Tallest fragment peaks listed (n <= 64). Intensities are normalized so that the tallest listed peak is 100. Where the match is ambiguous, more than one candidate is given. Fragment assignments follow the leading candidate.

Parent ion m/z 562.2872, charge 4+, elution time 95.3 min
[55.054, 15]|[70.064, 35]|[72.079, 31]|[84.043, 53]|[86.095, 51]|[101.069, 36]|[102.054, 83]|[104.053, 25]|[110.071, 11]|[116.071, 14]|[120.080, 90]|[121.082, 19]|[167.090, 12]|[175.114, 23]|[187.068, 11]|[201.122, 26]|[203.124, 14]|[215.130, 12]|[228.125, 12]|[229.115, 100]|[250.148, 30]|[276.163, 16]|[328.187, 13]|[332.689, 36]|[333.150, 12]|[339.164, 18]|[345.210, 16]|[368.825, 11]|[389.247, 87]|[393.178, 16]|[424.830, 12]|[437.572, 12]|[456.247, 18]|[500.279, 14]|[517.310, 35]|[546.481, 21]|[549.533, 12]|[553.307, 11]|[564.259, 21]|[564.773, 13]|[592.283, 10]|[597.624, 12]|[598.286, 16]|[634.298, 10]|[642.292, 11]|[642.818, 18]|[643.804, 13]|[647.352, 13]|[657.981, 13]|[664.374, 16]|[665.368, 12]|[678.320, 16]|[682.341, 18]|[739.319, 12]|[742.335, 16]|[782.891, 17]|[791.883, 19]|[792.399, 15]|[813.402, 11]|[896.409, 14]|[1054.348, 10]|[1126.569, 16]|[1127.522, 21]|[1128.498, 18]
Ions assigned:
70.064	imm(P)
72.079	imm(V)
84.043	imm(E-H2O)
86.095	imm(L/I)
101.069	imm(Q)
102.054	imm(E)
104.053	imm(M)
110.071	imm(H)
120.080	imm(F)
121.082	imm(F) 13C
187.068	internal GE
201.122	a2
229.115	b2
250.148	y4-H2O++
276.163	y2
328.187	b3
332.689	y5++
389.247	y3
456.247	b4
500.279	y4-NH3
517.310	y4
553.307	b5
597.624	y15+++
642.292	b11++
647.352	y5-NH3
664.374	y5
682.341	b6
782.891	y13++
791.883	b14++
1126.569	y9
Putative peptide: VEVQPEMIGHYLGEFQLTR
Posterior probability: 0.99
PTMs: none
Molecular formula: C101H156N26O30S
Calculated mass: 2245.1201 Da
Mass error: -0.2 ppm
Bonds covered: 11 of 18
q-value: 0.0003
Organism: Haloferax mediterranei
Precursor neutral mass: 2245.120 Da

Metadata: The biological material was derived from Haloferax mediterranei ATCC 33500. Recorded for this sample: strain: R-4 (ATCC 33500); material: membrane fraction (detergent micelles); genotype: wild type; treatment: anaerobic with 50 mM nitrate (denitrifying); time: 6 days anaerobic incubation; medium: 20% salt water with 0.5% yeast extract; extract: Triton X-100 solubilised membrane proteins; method: reversed-phase peptide LC, positive ESI QTOF, Auto MS/MS. Proteolytic enzyme: trypsin. Fragmented using CID.